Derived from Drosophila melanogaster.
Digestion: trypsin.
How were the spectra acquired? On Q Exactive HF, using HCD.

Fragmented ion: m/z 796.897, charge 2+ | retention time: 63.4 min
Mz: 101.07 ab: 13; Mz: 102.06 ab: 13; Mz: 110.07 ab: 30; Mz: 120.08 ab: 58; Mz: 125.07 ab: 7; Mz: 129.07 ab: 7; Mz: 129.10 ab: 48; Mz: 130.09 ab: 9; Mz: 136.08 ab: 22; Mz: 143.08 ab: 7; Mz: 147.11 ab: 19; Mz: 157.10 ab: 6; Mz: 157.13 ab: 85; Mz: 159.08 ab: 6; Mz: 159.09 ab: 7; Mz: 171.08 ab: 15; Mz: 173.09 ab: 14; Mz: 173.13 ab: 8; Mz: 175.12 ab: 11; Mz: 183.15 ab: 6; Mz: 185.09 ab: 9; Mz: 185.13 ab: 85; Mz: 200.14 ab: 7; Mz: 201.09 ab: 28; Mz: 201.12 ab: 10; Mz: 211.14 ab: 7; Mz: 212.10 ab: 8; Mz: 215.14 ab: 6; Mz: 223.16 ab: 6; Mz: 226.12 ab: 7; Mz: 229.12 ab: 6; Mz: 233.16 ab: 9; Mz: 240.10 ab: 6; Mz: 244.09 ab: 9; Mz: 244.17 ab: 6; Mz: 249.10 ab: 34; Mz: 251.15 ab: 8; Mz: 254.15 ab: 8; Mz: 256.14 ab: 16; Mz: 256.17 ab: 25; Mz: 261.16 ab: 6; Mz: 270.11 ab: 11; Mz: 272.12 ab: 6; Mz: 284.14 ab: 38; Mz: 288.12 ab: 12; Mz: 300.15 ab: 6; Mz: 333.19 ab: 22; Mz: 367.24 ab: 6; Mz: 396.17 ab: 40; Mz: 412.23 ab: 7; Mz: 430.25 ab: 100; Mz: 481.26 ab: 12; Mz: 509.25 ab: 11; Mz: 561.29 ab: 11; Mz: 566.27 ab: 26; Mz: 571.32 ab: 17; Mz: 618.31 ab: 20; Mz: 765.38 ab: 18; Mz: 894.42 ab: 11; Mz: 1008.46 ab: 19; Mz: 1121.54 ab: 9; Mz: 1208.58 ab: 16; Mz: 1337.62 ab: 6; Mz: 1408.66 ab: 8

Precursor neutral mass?
1591.779 Da, i.e. (m/z − 1.00728) × 2.

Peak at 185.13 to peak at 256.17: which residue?
The interval measures 71.04 and matches alanine (A), residue mass 71.04.

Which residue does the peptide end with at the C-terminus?
Lysine (K).

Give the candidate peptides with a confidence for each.
ALAESLNEFGMPWK, very strong, 99%

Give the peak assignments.
147.11 y1
333.19 y2
430.25 y3
561.29 y4
618.31 y5
765.38 y6
894.42 y7
1008.46 y8
1121.54 y9
1208.58 y10
1337.62 y11
1408.66 y12
185.13 b2
256.17 b3
129.10 y1-H2O
130.09 y1-NH3
412.23 y3-H2O
157.13 a2
173.09 internal AE-CO
173.13 internal SL-CO
201.09 internal AE
201.12 internal SL
244.09 internal NE
256.14 internal PW-CO
270.11 internal AES-H2O
284.14 internal PW
288.12 internal AES
102.06 E immonium
120.08 F immonium
159.09 W immonium

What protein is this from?
threonine--tRNA ligase (ThrRS, Q8MRL7), residues 544 to 557.